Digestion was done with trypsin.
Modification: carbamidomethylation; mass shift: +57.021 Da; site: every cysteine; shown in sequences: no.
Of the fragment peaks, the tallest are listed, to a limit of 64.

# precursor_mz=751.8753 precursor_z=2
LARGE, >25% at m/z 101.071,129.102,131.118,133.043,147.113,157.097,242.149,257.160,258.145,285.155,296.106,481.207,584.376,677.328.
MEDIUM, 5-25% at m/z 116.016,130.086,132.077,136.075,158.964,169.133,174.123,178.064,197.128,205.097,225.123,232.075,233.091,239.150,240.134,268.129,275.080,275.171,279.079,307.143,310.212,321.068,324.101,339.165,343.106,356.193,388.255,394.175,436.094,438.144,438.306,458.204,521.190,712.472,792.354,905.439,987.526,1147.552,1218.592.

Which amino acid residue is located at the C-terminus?
Lysine (K)

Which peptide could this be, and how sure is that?
(carb)-LQACCDKPVLQK, probability 0.85

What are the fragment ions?
ion	m/z
Imm-Q	101.071
a1+	129.102
y1-NH3+	130.086
Imm-C(cam)	133.043
y1+	147.113
b1+	157.097
a2+	257.160
y2-NH3+	258.145
b2-NH3+	268.129
y2+	275.171
b2+	285.155
int PVL	310.212
b3-NH3+	339.165
b3+	356.193
y3+	388.255
int CCD	436.094
int KPVL	438.306
y5+	584.376
y6+	712.472
y8+	987.526
y9+	1147.552
y10+	1218.592